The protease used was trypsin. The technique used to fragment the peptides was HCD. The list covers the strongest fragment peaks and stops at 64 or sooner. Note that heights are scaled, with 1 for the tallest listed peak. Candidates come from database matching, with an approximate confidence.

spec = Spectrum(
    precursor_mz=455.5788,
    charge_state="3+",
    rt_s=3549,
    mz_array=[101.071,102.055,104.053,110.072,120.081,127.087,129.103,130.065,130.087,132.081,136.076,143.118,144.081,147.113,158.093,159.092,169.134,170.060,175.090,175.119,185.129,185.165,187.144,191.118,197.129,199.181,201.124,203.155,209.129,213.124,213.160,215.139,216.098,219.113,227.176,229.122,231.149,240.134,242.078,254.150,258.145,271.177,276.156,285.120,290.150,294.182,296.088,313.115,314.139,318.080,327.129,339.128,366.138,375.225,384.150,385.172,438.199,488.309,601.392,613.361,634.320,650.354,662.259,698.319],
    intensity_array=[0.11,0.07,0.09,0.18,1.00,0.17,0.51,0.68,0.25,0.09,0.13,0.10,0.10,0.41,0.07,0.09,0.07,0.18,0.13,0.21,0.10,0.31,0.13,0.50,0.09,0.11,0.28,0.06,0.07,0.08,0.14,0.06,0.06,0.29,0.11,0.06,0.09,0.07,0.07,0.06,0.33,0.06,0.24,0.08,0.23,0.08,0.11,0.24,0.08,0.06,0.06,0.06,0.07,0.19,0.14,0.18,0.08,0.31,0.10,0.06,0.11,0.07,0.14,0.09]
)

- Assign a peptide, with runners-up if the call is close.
  1. AFAMTNQILVEK, 99%

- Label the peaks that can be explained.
  147.113 (y1 +K), 276.156 (y2 +E), 375.225 (y3 +V), 488.309 (y4 +L), 601.392 (y5 +I), 219.113 (b2 +AF), 290.150 (b3 +A), 129.103 (y1-18), 130.087 (y1-17), 258.145 (y2-18), 191.118 (a2), 185.165 (int LV-28), 199.181 (int IL-28), 213.160 (int LV), 216.098 (int TN), 227.176 (int IL), 101.071 (immonium Q), 102.055 (immonium E), 104.053 (immonium M), 120.081 (immonium F)

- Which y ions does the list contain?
  y1, y2, y3, y4 and y5.

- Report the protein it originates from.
  Carbamoyl-phosphate synthase [ammonia], mitochondrial (CPS1, P31327), residues 613 to 624.

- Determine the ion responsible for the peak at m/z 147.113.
  Peak m/z 147.113 -> y1: the last residue (K), charge 1+.

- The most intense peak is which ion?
  At m/z 120.081 the ion is immonium F, which denotes the immonium ion of phenylalanine.